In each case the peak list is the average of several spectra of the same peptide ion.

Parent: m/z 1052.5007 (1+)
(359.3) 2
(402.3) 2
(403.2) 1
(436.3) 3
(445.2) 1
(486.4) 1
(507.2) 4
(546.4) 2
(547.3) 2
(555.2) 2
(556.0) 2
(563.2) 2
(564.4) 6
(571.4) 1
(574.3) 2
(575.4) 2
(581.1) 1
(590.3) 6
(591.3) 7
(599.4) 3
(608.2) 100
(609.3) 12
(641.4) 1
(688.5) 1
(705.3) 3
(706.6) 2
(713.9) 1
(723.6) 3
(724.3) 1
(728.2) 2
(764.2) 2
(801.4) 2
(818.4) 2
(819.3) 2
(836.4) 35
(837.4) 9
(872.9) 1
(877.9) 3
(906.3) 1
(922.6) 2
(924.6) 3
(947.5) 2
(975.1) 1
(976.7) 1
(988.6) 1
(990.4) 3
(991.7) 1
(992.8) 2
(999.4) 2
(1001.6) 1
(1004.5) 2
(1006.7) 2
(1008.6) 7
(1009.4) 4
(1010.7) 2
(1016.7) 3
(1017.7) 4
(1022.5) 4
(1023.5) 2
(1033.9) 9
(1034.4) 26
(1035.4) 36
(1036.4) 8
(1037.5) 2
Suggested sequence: SELDTAFNR (99%)
Modified residues: none
Formula: C44H69N13O17
Bond coverage: 2 of 8
Taxon: Escherichia coli
Peaks accounted for: y5 = 608.2, y5 isotope = 609.3, y7 = 836.4, y7 isotope = 837.4, parent-H2O = 1034.4, parent-NH3 = 1035.4

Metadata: Sample organism: Escherichia coli. Fragmentation method: CID. MS2 resolution: low (0.5 m/z tolerance).